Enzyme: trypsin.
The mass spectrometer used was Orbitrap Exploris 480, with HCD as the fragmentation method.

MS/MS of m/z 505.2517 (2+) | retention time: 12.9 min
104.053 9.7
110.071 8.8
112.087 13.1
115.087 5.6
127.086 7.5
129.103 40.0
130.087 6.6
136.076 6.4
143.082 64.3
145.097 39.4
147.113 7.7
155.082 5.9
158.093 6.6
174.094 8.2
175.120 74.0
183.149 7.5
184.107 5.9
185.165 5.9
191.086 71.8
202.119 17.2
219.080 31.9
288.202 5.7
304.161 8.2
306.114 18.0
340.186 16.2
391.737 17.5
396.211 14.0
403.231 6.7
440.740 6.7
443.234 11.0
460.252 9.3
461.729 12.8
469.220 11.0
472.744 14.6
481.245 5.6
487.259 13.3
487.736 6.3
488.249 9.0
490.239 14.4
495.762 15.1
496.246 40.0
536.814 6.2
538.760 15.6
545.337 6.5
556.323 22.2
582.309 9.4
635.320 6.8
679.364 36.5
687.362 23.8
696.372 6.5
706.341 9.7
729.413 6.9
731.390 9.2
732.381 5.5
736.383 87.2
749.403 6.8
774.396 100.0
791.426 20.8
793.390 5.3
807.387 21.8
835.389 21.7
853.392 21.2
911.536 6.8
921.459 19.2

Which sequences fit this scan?
SMSMIRER
Conf.: probable, 95%

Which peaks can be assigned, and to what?
104.053 is imm(M), 112.087 is imm(R-17), 158.093 is y(1)-17, 175.120 is y(1), 191.086 is a(2), 219.080 is b(2), 304.161 is y(2), 306.114 is b(3), 396.211 is y(6)^2+, 443.234 is y(3)-17, 461.729 is y(7)^2+, 496.246 is precursor-18^2+, 556.323 is y(4)-17, 687.362 is y(5)-17, 706.341 is b(6), 774.396 is y(6)-17, 791.426 is y(6), 807.387 is a(7), 835.389 is b(7)

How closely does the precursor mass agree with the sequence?
Theory gives m/z 505.2495; the error is then +4.3 ppm.